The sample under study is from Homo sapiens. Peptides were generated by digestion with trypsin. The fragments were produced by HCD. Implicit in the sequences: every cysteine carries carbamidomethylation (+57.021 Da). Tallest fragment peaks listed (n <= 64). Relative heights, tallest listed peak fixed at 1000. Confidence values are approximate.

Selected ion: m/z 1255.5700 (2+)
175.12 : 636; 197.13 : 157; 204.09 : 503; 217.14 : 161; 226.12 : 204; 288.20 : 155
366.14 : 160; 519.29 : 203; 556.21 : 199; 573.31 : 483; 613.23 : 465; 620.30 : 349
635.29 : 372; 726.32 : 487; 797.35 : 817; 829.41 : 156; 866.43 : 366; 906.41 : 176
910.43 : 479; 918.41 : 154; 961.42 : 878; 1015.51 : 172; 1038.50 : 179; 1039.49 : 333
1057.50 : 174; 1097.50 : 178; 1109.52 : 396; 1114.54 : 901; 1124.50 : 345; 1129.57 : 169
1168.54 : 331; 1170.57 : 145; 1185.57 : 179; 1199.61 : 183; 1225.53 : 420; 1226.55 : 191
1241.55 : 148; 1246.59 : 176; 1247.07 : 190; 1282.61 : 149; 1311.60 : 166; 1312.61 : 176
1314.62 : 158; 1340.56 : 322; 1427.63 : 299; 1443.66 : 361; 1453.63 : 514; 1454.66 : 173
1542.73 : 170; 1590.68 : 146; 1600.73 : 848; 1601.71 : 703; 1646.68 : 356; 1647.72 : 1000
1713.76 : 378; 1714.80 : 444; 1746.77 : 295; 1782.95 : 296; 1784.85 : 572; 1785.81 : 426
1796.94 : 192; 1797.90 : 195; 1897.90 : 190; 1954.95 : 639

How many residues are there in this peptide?
Residues: 21.

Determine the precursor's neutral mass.
Neutral mass = 2 × (m/z − 1.00728) = 2509.125 Da.

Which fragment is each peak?
mz,ion
961.42,y(8)
1600.73,y(13)
797.35,b(7)
1954.95,y(17)
175.12,y(1)
1784.85,y(15)
1453.63,y(12)
726.32,b(6)
910.43,b(8)
613.23,b(5)
1225.53,y(10)
635.29,y(5)
1124.50,y(9)
1039.49,b(9)-H2O
1168.54,b(20)^2+
1340.56,y(11)
556.21,b(4)
1247.07,precursor-NH3^2+
1897.90,y(16)
1246.59,precursor-H2O^2+
1057.50,b(9)
1170.57,b(10)

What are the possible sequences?
(+42.01)-DNFHGLAIFLDTYPNDETTER (near certain)

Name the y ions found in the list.
y1, y5, y8, y9, y10, y11, y12, y13, y15, y16 and y17.

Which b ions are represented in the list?
b4, b5, b6, b7, b8, b9, b10 and b20.